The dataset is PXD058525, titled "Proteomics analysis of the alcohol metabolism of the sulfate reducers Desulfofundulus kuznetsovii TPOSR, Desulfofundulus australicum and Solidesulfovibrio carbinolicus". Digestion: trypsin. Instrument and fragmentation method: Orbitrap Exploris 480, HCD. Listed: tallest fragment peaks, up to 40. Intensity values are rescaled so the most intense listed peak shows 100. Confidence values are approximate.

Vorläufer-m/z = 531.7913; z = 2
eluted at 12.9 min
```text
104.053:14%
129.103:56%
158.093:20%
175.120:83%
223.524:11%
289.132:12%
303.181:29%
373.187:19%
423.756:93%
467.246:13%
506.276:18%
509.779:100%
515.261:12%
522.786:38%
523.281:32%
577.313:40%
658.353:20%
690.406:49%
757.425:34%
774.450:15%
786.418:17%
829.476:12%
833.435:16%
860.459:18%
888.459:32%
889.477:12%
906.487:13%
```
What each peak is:
175.120,y1
506.276,y4
577.313,y5
690.406,y6
423.756,y7²⁺
373.187,b3
658.353,b6
757.425,b7
888.459,b8
158.093,y1-NH3
289.132,y2-NH3
829.476,y7-NH3
522.786,prec-H2O²⁺
523.281,prec-NH3²⁺
104.053,immonium M
Match: TDRLATVMR
Confidence: firm
Bond coverage: 7 of 8
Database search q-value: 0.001
Protein match: Methionine--tRNA ligase (metG, A0A4P6HNU1)
Position in protein: 436-444
Residues the ladder does not order: T1-D2